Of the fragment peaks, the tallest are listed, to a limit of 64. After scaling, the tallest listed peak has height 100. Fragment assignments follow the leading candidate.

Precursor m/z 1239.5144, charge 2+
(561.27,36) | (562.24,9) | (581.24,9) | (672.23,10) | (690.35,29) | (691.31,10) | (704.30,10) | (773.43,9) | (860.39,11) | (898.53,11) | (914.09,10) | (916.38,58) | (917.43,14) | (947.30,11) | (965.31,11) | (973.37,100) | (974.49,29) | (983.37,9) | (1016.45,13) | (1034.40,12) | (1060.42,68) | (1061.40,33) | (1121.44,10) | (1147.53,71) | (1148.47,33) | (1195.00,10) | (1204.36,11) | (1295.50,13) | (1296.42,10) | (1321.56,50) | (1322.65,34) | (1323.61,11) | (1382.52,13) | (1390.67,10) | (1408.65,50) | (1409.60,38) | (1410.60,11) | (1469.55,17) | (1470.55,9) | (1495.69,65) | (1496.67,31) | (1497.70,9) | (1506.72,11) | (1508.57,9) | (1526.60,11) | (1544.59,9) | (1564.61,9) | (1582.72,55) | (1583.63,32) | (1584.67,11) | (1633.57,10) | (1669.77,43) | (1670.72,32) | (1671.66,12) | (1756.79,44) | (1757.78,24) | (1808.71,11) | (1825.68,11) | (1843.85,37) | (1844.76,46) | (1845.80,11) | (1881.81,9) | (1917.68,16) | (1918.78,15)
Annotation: 561.27 y5+; 690.35 y6+; 916.38 y8+; 973.37 y9+; 1060.42 y10+; 1147.53 y11+; 1321.56 y13+; 1408.65 y14+; 1495.69 y15+; 1582.72 y16+; 1669.77 y17+; 1756.79 y18+; 1843.85 y19+; 983.37 b11+; 1917.68 b21+; 898.53 y8-H2O+; 1564.61 y16-H2O+; 1825.68 y19-H2O+; 704.30 b8-H2O+; 965.31 b11-H2O+; 1544.59 b18-H2O+; 1390.67 y14-H2O+ or a16+; 562.24 y5+ isotope; 691.31 y6+ isotope; 917.43 y8+ isotope; 974.49 y9+ isotope; 1061.40 y10+ isotope; 1148.47 y11+ isotope; 1322.65 y13+ isotope; 1409.60 y14+ isotope; 1496.67 y15+ isotope; 1583.63 y16+ isotope; 1670.72 y17+ isotope; 1757.78 y18+ isotope; 1844.76 y19+ isotope; 1918.78 b21+ isotope
Putative IDs:
#1 TGSSSSQSSSSSSSSSSGPEEGEEVK: 99%
Mods: none; Chemical formula: C93H152N28O51; Calculated mass: 2477.0161 Da; Bonds covered: 13 of 25; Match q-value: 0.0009; Protein match: DUF1410 domain-containing protein (mhp447, Q600K8); Residues: 2776-2801; Order taken from the database: T1-Q7, P19-E20, G22-K26

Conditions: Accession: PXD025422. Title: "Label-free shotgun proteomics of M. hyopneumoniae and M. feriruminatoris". Species in the dataset: Mesomycoplasma hyopneumoniae 232 and Mycoplasma feriruminatoris. Conditions of this sample: strain: 232; material: cells; medium: Hayflick medium without glucose with 0.5% sodium pyruvate; time: 48 h growth. Protein digestion was performed with trypsin. Fragmentation: CID; instrument: LTQ Orbitrap Velos. Fragments were measured at unit resolution, so match them within 0.5 m/z.